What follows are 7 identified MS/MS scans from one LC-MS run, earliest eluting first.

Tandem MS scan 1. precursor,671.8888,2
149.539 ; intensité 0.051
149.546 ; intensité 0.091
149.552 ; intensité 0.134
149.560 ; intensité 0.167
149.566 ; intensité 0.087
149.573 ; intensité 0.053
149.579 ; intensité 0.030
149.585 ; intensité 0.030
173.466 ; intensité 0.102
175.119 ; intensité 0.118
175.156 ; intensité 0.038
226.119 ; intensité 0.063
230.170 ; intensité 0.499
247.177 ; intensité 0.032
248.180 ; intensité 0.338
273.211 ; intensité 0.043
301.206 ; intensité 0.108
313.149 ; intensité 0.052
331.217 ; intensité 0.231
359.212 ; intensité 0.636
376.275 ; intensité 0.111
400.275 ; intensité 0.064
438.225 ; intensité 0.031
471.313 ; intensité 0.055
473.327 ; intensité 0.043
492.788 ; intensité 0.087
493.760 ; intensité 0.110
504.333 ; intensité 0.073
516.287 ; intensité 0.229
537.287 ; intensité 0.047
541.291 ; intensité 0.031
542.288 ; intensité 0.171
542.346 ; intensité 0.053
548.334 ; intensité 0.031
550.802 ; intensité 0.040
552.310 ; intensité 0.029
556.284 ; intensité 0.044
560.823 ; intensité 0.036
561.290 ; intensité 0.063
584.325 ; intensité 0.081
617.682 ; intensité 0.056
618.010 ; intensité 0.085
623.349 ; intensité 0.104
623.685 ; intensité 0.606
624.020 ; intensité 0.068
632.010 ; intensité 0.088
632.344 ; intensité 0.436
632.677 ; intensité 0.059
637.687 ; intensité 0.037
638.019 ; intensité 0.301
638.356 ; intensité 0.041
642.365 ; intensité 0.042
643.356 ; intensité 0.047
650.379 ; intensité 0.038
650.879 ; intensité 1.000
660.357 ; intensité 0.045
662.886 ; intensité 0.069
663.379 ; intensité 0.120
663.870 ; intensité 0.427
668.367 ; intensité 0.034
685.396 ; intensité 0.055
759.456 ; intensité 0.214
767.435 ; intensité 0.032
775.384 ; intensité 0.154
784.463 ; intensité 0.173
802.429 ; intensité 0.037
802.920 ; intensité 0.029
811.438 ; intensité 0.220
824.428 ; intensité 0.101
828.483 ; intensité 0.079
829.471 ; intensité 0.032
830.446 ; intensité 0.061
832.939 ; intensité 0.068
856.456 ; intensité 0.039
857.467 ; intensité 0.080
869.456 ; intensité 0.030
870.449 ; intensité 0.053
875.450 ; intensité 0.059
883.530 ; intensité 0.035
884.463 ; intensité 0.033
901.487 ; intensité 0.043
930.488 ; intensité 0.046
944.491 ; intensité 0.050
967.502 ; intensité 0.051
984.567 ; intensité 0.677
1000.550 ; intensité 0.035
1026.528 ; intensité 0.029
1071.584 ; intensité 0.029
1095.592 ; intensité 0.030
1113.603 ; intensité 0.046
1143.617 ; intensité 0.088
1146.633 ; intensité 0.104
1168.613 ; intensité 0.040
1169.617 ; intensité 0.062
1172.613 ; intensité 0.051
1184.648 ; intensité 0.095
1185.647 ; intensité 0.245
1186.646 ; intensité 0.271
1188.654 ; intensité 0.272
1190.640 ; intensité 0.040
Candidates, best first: {"(tmt)-EPQSPAQK(tmt)": "90%"}
Ion assignments:
cleaved tag: 230.17
a1+: 331.22
b1+: 359.21
y1+: 376.28
y7++: 492.79
y2+: 504.33
b3+: 584.33
precursor-H2O++: 662.89
precursor-NH3++: 663.38
y5+: 759.46
b7+: 967.50
y7+: 984.57

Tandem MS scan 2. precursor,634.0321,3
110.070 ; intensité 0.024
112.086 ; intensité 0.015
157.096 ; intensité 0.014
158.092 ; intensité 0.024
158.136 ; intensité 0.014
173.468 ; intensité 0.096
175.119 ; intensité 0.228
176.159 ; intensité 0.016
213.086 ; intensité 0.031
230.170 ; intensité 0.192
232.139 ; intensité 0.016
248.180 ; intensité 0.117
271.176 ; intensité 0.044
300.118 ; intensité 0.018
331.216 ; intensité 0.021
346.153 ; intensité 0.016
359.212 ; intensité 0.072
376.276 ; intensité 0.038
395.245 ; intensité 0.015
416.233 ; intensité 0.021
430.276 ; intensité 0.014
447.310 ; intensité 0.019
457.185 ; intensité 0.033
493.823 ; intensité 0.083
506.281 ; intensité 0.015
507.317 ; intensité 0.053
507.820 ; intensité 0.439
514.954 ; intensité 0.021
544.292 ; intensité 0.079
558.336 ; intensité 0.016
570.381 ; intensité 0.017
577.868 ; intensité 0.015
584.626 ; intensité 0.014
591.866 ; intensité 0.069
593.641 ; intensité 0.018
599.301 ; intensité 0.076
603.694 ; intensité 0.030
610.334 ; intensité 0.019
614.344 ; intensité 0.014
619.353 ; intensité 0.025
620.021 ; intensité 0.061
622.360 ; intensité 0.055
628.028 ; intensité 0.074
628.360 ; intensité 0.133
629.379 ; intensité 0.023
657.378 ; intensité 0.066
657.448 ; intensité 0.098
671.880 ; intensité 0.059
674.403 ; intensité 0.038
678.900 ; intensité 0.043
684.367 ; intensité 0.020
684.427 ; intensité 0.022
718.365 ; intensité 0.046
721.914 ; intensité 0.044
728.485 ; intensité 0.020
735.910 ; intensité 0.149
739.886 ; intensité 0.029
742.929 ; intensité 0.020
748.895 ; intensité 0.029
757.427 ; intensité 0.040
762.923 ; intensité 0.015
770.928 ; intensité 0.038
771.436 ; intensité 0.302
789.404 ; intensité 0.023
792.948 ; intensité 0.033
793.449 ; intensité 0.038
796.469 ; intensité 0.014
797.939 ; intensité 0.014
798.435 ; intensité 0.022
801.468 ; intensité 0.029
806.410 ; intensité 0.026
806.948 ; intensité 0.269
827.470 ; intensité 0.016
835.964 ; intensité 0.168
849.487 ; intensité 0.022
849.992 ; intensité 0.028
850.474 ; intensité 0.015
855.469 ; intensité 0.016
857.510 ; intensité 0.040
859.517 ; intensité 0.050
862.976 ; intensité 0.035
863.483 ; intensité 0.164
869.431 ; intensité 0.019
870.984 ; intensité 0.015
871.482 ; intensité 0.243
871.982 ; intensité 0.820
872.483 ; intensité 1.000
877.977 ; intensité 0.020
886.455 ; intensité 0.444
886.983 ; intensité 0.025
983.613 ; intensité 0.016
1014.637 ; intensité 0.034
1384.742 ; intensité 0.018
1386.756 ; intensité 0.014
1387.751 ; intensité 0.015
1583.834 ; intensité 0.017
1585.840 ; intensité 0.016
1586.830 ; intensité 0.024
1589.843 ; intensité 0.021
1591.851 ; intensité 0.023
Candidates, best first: {"(tmt)-EGQLK(tmt)PAC(cam)QAALR": "99%"}
Ion assignments:
imm. R-NH3: 112.09
y1-NH3+: 158.09
y1+: 175.12
cleaved tag: 230.17
y2-NH3+: 271.18
a1+: 331.22
b1+: 359.21
b2+: 416.23
y4+: 430.28
int(PAC(cam)Q): 457.19
b5++: 507.82
b3+: 544.29
y5+: 558.34
b7++: 591.87
y9++: 622.36
precursor-H2O+++: 628.03
precursor-NH3+++: 628.36
a4+: 629.38
b4+: 657.38
b8++: 671.88
y10++: 678.90
y6+: 718.37
b9++: 735.91
y11++: 742.93
y7+: 789.40
b11-H2O++: 797.94
b11-NH3++: 798.44
b11++: 806.95
b12++: 863.48
y8-NH3+: 869.43
y8+: 886.46
b5+: 1014.64

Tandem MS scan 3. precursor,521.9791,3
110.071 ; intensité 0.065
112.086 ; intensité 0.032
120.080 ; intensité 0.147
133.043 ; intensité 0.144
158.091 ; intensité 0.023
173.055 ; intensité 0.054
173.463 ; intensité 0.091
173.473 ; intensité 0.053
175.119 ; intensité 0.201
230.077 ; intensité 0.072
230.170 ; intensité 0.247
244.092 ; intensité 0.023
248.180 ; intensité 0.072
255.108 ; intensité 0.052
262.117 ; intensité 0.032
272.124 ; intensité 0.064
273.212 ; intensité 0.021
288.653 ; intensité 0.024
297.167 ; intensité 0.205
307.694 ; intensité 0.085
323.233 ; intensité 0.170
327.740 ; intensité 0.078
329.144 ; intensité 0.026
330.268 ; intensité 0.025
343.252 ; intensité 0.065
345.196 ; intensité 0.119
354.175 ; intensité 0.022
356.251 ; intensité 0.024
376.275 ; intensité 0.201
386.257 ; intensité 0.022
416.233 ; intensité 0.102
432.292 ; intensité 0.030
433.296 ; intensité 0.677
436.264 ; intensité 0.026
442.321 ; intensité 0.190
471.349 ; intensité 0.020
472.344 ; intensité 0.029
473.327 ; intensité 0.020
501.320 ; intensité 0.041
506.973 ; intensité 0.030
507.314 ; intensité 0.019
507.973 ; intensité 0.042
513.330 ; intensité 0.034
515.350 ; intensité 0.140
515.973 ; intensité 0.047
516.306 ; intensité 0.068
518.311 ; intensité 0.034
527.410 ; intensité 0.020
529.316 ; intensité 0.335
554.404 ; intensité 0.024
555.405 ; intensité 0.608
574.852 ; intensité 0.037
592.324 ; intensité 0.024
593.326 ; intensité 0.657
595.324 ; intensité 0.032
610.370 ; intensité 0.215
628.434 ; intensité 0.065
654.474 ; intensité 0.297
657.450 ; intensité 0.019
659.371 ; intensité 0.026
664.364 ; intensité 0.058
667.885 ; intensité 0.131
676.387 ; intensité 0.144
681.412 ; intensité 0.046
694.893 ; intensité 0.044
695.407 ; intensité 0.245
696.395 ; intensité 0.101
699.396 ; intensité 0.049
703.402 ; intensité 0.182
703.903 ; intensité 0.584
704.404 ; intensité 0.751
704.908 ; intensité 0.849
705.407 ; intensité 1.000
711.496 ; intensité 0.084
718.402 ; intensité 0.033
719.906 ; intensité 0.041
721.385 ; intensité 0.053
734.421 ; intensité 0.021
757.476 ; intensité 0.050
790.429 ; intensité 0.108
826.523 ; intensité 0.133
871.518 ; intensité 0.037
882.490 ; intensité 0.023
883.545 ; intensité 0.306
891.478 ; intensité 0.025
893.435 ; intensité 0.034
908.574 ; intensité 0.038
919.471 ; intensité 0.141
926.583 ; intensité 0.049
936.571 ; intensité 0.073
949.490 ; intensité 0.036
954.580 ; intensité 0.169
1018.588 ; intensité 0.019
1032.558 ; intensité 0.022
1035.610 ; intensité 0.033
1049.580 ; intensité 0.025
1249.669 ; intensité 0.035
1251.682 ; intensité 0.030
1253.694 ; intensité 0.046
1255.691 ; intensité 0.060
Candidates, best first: {"(tmt)-DAIFNELK(tmt)R": "99%"}
Ion assignments:
imm. R-NH3: 112.09
imm. F: 120.08
y1-NH3+: 158.09
y1+: 175.12
cleaved tag: 230.17
y3++: 323.23
b1+: 345.20
b2+: 416.23
y5-NH3++: 436.26
a3+: 501.32
y2-NH3+: 515.35
precursor-H2O+++: 515.97
precursor-NH3+++: 516.31
y6++: 518.31
b3+: 529.32
y7++: 574.85
y8++: 610.37
y3-NH3+: 628.43
b4+: 676.39
b8++: 695.41
y4-NH3+: 757.48
b5+: 790.43
y5-NH3+: 871.52
a6+: 891.48
b6+: 919.47
y6-NH3+: 1018.59
b7+: 1032.56
y6+: 1035.61

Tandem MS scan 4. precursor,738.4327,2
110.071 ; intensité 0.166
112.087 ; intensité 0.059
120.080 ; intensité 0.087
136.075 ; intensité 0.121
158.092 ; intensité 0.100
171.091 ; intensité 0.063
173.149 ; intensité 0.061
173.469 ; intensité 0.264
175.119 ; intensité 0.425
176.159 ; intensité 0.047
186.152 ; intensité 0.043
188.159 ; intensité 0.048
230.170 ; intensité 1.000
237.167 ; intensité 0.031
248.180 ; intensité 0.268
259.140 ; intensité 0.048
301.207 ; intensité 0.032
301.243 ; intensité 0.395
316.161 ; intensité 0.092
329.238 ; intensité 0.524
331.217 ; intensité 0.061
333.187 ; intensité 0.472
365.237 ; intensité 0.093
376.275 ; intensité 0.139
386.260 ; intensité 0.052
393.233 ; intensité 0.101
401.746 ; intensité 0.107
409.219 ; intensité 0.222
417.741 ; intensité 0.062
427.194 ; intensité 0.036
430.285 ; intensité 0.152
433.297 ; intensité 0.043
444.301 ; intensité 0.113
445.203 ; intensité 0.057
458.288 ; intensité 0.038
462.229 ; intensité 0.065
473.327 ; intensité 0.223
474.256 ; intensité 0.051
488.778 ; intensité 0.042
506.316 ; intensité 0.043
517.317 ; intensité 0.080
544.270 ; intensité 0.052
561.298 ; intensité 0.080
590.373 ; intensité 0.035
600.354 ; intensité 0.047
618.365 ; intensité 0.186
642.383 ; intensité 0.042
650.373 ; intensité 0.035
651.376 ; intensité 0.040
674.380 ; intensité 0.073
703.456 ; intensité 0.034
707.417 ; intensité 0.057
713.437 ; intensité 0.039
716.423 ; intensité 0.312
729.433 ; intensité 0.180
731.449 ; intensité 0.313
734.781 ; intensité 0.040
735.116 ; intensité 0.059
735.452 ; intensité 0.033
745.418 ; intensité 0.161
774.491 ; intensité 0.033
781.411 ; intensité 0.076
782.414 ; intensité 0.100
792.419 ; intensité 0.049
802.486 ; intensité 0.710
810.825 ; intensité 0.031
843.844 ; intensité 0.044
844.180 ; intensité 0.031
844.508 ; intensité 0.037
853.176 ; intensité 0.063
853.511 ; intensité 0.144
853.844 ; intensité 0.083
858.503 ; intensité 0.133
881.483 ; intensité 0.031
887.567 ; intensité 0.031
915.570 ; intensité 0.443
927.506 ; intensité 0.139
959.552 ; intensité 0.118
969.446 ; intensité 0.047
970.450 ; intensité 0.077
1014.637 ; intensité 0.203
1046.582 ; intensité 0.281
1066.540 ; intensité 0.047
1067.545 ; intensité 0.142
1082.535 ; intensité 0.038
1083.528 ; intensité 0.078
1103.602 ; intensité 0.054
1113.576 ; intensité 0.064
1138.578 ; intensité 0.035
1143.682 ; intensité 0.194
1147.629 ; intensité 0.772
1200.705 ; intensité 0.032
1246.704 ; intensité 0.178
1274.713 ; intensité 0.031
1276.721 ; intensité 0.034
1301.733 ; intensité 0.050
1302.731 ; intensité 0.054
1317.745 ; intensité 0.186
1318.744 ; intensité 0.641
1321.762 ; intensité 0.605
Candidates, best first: {"(tmt)-VTSTLAIVEGTR": "99%"}
Ion assignments:
imm. R-NH3: 112.09
y1-NH3+: 158.09
y1+: 175.12
cleaved tag: 230.17
y2-NH3+: 259.14
a1+: 301.24
y3-NH3+: 316.16
b1+: 329.24
y3+: 333.19
b2+: 430.29
y4-NH3+: 445.20
y4+: 462.23
b3+: 517.32
y5-NH3+: 544.27
y5+: 561.30
a4+: 590.37
b4-H2O+: 600.35
b4+: 618.37
y6+: 674.38
a5+: 703.46
b5-H2O+: 713.44
precursor-H2O++: 729.43
b5+: 731.45
y7+: 745.42
a6+: 774.49
b6+: 802.49
y8+: 858.50
b7+: 915.57
y9+: 959.55
b8+: 1014.64
y10+: 1046.58
b9+: 1143.68
y11+: 1147.63
b10+: 1200.71

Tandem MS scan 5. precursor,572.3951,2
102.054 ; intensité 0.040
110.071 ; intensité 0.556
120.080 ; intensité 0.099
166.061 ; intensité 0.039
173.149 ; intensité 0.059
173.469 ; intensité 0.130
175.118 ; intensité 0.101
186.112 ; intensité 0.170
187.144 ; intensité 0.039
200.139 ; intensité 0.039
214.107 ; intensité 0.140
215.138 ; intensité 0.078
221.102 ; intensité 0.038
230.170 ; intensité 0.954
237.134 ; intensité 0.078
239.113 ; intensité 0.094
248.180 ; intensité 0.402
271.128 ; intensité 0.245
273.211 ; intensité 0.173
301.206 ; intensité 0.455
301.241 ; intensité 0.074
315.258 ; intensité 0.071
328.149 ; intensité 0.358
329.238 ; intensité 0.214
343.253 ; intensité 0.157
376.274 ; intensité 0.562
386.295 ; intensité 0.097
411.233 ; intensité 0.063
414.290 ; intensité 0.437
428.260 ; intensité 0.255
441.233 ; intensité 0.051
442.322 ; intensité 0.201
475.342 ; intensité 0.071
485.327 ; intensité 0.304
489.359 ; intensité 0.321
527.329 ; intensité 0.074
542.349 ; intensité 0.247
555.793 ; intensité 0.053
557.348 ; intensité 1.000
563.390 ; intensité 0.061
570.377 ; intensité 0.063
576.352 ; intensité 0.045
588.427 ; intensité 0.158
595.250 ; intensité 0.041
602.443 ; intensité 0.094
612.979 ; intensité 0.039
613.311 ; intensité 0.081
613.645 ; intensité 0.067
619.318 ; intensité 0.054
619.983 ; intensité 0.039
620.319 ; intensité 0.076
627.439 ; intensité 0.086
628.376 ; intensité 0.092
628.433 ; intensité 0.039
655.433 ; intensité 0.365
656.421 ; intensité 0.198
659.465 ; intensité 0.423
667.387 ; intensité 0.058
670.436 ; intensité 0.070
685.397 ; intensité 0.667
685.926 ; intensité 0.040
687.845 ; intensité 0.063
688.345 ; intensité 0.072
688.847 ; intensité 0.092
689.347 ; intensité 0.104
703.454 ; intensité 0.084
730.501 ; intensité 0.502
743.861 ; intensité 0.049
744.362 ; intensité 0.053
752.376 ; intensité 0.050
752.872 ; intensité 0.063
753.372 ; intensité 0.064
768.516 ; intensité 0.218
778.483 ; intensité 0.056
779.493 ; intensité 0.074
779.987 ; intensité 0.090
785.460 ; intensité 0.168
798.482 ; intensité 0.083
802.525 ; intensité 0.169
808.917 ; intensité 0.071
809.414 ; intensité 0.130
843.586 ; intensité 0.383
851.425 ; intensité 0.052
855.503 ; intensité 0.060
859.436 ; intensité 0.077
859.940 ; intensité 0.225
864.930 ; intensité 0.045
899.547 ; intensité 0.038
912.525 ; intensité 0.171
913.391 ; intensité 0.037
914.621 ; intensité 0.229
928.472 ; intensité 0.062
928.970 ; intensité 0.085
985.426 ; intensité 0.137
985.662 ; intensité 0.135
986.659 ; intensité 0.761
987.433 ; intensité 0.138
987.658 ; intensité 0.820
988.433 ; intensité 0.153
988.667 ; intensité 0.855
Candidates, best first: {"(tmt)-ALAGILK(tmt)": "90%", "(tmt)-AIAGLLK(tmt)": "10%"}
These differ only by I and L, which have the same mass.
Ion assignments, taking the likeliest candidate:
cleaved tag: 230.17
a1+: 273.21
b1+: 301.21
y1+: 376.27
a2+: 386.30
b2+: 414.29
b3+: 485.33
y2+: 489.36
b4+: 542.35
precursor-H2O++: 563.39
y3+: 602.44
a5+: 627.44
b5+: 655.43
y4+: 659.47
y5+: 730.50
b6+: 768.52
y6+: 843.59

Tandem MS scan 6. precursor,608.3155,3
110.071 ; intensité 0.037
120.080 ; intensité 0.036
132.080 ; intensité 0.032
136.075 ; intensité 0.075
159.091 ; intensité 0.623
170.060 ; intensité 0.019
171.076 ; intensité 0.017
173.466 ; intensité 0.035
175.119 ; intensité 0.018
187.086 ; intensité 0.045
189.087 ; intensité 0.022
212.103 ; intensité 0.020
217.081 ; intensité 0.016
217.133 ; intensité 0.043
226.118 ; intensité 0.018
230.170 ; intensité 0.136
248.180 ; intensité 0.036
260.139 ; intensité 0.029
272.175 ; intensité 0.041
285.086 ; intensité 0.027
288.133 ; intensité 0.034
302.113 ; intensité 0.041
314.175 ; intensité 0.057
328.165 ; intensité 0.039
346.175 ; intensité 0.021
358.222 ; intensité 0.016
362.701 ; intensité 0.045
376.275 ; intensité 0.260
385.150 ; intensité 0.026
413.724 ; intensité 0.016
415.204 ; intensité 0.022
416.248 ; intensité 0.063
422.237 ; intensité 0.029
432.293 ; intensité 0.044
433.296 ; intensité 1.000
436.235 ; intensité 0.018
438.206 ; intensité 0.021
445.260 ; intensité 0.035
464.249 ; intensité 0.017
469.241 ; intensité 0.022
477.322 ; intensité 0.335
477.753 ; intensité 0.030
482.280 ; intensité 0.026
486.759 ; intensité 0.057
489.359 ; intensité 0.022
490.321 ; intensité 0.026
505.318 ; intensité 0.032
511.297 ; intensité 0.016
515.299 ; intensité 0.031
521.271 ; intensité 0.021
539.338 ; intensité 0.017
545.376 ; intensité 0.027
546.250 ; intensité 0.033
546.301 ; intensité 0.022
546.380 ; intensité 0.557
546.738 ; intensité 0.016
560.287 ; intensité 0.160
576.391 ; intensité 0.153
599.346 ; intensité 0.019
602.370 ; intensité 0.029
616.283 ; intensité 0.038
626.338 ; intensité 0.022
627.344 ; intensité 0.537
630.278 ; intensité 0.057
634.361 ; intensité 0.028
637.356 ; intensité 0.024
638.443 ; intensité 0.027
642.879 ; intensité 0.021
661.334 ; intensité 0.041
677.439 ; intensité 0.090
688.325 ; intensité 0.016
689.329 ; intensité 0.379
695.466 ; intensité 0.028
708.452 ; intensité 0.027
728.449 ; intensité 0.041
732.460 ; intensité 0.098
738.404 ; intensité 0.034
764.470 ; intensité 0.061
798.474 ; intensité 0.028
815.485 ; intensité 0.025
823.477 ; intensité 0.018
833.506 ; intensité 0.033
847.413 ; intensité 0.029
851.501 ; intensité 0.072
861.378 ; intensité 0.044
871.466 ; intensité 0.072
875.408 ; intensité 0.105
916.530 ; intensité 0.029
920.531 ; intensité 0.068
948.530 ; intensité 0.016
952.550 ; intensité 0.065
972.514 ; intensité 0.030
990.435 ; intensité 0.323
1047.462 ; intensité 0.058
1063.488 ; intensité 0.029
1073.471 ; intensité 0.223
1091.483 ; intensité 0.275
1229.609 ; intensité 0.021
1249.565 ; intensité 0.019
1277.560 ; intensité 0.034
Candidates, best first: {"(tmt)-SQDEWDTWIGK(tmt)": "99%"}
Ion assignments:
imm. W: 159.09
int(DT-CO): 189.09
int(DT): 217.08
cleaved tag: 230.17
int(TW-CO): 260.14
int(TW): 288.13
int(WD): 302.11
y4-NH3++: 358.22
y1+: 376.28
y2+: 433.30
b2+: 445.26
y3+: 546.38
b3+: 560.29
a4+: 661.33
b4+: 689.33
y4+: 732.46
y5+: 833.51
a5+: 847.41
b5+: 875.41
y6+: 948.53
b6+: 990.44
a7+: 1063.49
b7-H2O+: 1073.47
b7+: 1091.48
a8+: 1249.57
b8+: 1277.56
Probably co-isolated: (tmt)-WPNPFTSSTVTK(tmt), charge 3, m/z 608.34; its peaks: y2+ 477.32, y3+ 576.39, b3+ 627.34, y4+ 677.44, y5+ 764.47, y6+ 851.50, b5+ 871.47, y7+ 952.55, b6+ 972.51

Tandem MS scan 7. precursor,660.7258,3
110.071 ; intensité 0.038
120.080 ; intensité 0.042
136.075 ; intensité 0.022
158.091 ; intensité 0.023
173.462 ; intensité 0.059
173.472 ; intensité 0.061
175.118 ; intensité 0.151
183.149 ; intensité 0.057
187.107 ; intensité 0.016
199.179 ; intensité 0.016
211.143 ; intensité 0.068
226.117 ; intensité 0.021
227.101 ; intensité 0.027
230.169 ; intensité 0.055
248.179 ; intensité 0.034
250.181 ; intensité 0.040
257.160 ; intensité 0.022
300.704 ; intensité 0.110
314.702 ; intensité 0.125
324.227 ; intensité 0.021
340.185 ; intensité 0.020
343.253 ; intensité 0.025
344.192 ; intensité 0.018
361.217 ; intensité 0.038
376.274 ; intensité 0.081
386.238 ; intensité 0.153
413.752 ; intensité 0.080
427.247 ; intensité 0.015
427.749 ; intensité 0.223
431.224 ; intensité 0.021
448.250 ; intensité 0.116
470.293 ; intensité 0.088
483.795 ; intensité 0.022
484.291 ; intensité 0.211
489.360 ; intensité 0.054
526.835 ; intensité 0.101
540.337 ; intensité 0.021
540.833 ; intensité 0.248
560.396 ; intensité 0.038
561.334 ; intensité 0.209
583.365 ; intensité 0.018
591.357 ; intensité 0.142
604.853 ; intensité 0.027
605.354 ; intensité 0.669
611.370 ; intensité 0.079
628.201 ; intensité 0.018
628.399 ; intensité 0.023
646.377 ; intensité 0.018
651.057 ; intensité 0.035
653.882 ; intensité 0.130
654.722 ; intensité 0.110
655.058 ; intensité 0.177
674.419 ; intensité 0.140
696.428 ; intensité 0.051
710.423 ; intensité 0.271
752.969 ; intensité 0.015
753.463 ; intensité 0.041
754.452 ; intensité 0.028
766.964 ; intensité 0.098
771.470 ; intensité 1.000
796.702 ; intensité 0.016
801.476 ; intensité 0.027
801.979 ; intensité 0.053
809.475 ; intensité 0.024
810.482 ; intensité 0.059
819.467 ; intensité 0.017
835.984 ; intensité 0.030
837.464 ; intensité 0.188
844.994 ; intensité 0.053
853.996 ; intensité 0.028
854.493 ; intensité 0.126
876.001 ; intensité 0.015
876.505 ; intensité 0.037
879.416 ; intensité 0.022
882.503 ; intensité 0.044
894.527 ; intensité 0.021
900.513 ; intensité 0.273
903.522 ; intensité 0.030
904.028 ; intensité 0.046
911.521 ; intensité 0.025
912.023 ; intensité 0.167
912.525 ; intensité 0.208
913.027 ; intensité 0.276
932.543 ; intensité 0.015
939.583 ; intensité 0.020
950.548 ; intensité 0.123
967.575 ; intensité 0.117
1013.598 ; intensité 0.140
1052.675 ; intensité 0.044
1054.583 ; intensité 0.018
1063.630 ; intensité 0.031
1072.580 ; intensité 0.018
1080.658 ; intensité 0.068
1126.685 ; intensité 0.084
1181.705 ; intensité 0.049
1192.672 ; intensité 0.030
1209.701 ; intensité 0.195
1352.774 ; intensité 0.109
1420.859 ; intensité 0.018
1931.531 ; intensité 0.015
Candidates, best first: {"(tmt)-LREPELLEPLLSSVR": "99%"}
Ion assignments:
y1-NH3+: 158.09
y1+: 175.12
int(PL-CO): 183.15
int(SV): 187.11
int(PL): 211.14
int(EP): 227.10
cleaved tag: 230.17
b2++: 250.18
y2-NH3+: 257.16
b3++: 314.70
int(PLL): 324.23
int(PEL): 340.19
b1+: 343.25
y3-NH3+: 344.19
y3+: 361.22
y7++: 386.24
b5++: 427.75
y4-NH3+: 431.22
y4+: 448.25
b6++: 484.29
b7++: 540.83
y5+: 561.33
b8++: 605.35
b3-NH3+: 611.37
b3+: 628.40
b9++: 653.88
precursor-H2O+++: 654.72
precursor-H2O+++ 13C: 655.06
y6+: 674.42
b10++: 710.42
y7-H2O+: 753.46
b11++: 766.96
y7+: 771.47
b12-H2O++: 801.48
b12++: 810.48
y14++: 819.47
b5-NH3+: 837.46
b13-H2O++: 844.99
b13++: 854.00
b5+: 854.49
y8-H2O+: 882.50
b14-H2O++: 894.53
y8+: 900.51
b14++: 903.52
b14++ 13C: 904.03
a6+: 939.58
b6-NH3+: 950.55
b6+: 967.58
y9+: 1013.60
b7-NH3+: 1063.63
b7+: 1080.66
y10+: 1126.69
a8+: 1181.71
b8-NH3+: 1192.67
b8+: 1209.70
y12+: 1352.77

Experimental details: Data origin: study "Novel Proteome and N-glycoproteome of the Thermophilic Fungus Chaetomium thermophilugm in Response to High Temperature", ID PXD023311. Organism(s): Thermochaetoides thermophila. Experimental condition: strain: CGMCC 3.17990; material: mycelium; medium: CCM medium; time: 3 days growth; temperature: 30, 50 and 55 °C mixed in one TMT set; fraction: 13. Peptides were generated by digestion with trypsin. MS/MS on Q Exactive Plus, fragmentation by HCD.